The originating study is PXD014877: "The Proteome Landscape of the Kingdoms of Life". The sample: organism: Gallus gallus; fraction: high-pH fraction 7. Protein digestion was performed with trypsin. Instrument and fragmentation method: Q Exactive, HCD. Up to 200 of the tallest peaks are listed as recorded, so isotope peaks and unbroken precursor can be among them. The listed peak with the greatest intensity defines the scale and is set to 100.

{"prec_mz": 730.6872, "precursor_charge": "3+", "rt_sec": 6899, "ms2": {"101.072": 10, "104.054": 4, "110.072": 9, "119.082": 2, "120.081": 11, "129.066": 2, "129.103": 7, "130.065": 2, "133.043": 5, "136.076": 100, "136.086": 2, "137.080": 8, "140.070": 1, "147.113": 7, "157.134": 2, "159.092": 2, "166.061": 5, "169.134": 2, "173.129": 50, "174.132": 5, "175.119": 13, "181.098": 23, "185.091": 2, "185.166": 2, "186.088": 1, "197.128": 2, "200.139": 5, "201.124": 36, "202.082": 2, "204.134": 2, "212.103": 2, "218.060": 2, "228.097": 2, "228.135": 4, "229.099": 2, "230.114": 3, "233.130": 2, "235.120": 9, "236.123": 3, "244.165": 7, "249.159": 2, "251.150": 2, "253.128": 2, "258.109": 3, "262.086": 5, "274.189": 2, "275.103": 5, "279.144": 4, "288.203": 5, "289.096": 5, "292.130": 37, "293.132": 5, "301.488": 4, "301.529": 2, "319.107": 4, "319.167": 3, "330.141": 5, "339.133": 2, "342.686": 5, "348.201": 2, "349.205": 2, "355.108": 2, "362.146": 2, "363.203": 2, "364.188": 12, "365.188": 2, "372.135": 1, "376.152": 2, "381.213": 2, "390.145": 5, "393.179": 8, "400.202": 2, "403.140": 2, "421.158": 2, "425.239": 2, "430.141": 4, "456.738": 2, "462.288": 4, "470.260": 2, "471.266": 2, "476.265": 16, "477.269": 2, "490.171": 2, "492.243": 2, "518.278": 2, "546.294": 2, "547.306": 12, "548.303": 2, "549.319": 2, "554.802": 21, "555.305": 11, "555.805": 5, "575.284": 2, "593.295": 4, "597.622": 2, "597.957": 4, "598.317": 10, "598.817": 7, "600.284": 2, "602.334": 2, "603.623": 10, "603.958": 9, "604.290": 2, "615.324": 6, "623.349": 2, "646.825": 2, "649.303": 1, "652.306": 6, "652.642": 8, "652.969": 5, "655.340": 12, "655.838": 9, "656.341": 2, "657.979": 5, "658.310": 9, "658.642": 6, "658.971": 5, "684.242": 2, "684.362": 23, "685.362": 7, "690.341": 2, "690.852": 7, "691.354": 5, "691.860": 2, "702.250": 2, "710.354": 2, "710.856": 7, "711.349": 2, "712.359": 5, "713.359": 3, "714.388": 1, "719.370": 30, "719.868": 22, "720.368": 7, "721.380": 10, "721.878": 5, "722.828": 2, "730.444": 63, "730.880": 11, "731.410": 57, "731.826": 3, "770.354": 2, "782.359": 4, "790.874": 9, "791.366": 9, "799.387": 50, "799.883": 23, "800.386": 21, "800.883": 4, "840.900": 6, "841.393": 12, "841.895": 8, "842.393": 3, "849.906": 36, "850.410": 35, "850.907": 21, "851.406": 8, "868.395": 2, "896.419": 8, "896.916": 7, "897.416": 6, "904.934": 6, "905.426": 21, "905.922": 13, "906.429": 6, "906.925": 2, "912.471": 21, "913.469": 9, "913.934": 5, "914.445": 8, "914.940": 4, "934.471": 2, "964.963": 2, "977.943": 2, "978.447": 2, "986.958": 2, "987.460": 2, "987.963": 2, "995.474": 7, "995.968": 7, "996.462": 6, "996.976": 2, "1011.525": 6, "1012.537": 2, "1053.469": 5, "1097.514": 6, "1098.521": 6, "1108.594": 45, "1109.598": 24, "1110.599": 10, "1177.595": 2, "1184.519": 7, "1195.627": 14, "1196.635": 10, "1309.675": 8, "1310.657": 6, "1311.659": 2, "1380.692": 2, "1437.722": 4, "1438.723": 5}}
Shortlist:
1. SLYQTC(+57.02)GANSPVLDHAGMLR: 0.99
PTMs: carbamidomethylation on C6
Elemental formula: C92H148N28O30S2
Calculated monoisotopic mass: 2189.0358 Da
Explained intensity: 66%
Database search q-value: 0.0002
Protein's organism: Gallus gallus
Measured neutral mass: 2189.040 Da
Order taken from the database: S1-L2, P11-V12, G17-M18
Annotated peaks:
175.119 y(1)
288.203 y(2)
476.265 y(4)
547.306 y(5)
684.362 y(6)
342.686 y(6)^2
799.387 y(7)
400.202 y(7)^2
912.471 y(8)
456.738 y(8)^2
1108.594 y(10)
554.802 y(10)^2
1195.627 y(11)
598.317 y(11)^2
1309.675 y(12)
655.340 y(12)^2
1380.692 y(13)
690.852 y(13)^2
1437.722 y(14)
719.370 y(14)^2
849.906 y(16)^2
913.934 y(17)^2
995.474 y(18)^2
201.124 b(2)
364.188 b(3)
492.243 b(4)
593.295 b(5)
782.359 y(7)-17
546.294 y(10)-17^2
646.825 y(12)-17^2
710.354 y(14)-18^2
710.856 y(14)-17^2
790.874 y(15)-17^2
840.900 y(16)-18^2
841.393 y(16)-17^2
904.934 y(17)-18^2
905.426 y(17)-17^2
986.958 y(18)-17^2
575.284 b(5)-18
173.129 a(2)
129.066 int GA
169.134 int PV-28
185.091 int SP
186.088 int AN
197.128 int PV
202.082 int NS
212.103 int QT-18
218.060 int C(+57.02)G
230.114 int QT
262.086 int TC(+57.02)
289.096 int C(+57.02)GA
292.130 int YQ
319.107 int TC(+57.02)G
330.141 int GANS
372.135 int QTC(+57.02)-18
390.145 int QTC(+57.02)
393.179 int YQT
403.140 int C(+57.02)GAN
425.239 int PVLD
101.072 immonium Q
104.054 immonium M
110.072 immonium H
133.043 immonium C(cam)
136.076 immonium Y
137.080 immonium Y 13C
174.132 a(2) 13C
293.132 int YQ 13C
365.188 b(3) 13C
477.269 y(4) 13C
555.305 y(10)^2 13C
555.805 y(10)^2 13C2
598.817 y(11)^2 13C
655.838 y(12)^2 13C
656.341 y(12)^2 13C2
685.362 y(6) 13C
691.354 y(13)^2 13C
691.860 y(13)^2 13C2
719.868 y(14)^2 13C
720.368 y(14)^2 13C2
800.386 y(7) 13C
841.895 y(16)-17^2 13C
842.393 y(16)-17^2 13C2
850.410 y(16)^2 13C
850.907 y(16)^2 13C2
851.406 y(16)^2 13C3
905.922 y(17)-17^2 13C
906.429 y(17)-17^2 13C2
906.925 y(17)-17^2 13C3
913.469 y(8) 13C
987.460 y(18)-17^2 13C
987.963 y(18)-17^2 13C2
995.968 y(18)^2 13C
996.462 y(18)^2 13C2
1109.598 y(10) 13C
1110.599 y(10) 13C2
1196.635 y(11) 13C
1438.723 y(14) 13C